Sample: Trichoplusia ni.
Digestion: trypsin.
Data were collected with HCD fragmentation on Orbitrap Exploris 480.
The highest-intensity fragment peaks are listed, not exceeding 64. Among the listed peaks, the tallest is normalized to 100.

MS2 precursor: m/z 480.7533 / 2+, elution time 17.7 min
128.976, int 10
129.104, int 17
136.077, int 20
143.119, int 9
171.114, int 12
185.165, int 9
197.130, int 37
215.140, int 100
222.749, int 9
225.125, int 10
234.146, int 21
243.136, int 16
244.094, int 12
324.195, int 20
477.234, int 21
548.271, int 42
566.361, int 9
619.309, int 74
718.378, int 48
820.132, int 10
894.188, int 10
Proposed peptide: EIVAANESK
Posterior probability: 0.99
Other contenders: none in contention
Precursor mass error: -0.3 ppm
Matched intensity: 78%
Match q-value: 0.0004
From protein: DNA repair protein RAD50 (LOC113498435, A0A7E5W0S4)
Residues: 464-472
Peak identities: 215.140: a2+; 619.309: y6+; 718.378: y7+; 548.271: y5+; 477.234: y4+; 234.146: y2+; 324.195: b3-H2O+; 129.104: y1-H2O+; 243.136: b2+; 244.094: internal-NE; 171.114: internal-VA; 225.125: b2-H2O+; 143.119: internal-VA-CO